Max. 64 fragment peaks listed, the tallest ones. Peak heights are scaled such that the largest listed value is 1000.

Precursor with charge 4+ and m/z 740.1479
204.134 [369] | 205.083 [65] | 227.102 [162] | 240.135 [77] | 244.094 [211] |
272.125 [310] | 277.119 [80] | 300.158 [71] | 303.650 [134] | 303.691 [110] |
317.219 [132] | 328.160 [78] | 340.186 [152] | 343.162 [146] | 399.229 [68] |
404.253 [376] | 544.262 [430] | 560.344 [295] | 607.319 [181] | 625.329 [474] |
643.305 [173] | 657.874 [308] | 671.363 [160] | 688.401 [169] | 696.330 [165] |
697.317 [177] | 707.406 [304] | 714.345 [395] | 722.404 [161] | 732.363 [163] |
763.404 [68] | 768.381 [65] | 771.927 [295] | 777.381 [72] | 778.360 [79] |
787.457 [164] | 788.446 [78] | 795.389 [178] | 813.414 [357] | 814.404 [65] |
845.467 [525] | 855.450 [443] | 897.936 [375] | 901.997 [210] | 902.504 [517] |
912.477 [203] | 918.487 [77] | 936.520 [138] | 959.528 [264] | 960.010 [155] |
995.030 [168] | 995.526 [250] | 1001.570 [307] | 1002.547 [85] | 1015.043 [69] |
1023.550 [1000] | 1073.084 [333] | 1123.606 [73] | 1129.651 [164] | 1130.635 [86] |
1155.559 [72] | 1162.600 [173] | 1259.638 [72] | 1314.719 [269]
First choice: AAELSNGAVVGADLFEVGQKVDVQGVSIGK [99%]
Calculated mass: 2956.5506 Da; Precursor error: +4.0 ppm; Explained intensity: 68%; Bond coverage: 21 of 29; From protein: Large ribosomal subunit protein uL3 (rplC, A0A081V0Y6)
Fragment ions:
- y20^2, 1023.55
- y16^2, 845.47
- y9, 902.50
- b8, 714.35
- y4, 404.25
- y2, 204.13
- b9, 813.41
- y21^2, 1073.08
- b3, 272.13
- y13^2, 657.87
- y10, 1001.57
- y14^2, 707.41
- y15^2, 771.93
- y6, 560.34
- y13, 1314.72
- y18^2, 959.53
- y19^2 M+1, 995.53
- internal GAD, 244.09
- y17^2, 902.00
- b10, 912.48
- b9-18, 795.39
- b8-17, 697.32
- b7, 643.31
- y7, 688.40
- y19^2, 995.03
- b8-18, 696.33
- y8, 787.46
- y11, 1129.65
- y7-17, 671.36
- internal DVQ, 343.16
- y3, 317.22
- internal FE, 277.12
- b13, 1155.56
- internal ADL, 300.16
- y20-17^2, 1015.04
- y15-17^2, 763.40

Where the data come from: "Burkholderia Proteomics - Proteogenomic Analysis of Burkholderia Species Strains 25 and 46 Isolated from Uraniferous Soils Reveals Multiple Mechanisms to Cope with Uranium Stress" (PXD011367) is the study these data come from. The sample analysed here came from Burkholderia sp. H5.7(2011). Sample details: strain: SRS-46; genome: SAMN08567954; material: cells; treatment: untreated (no uranium); dose: 0 µM uranium; time: 1 day; medium: 4 M medium with 0.04% yeast extract. The digesting enzyme was trypsin. For these measurements the instrument was Q Exactive.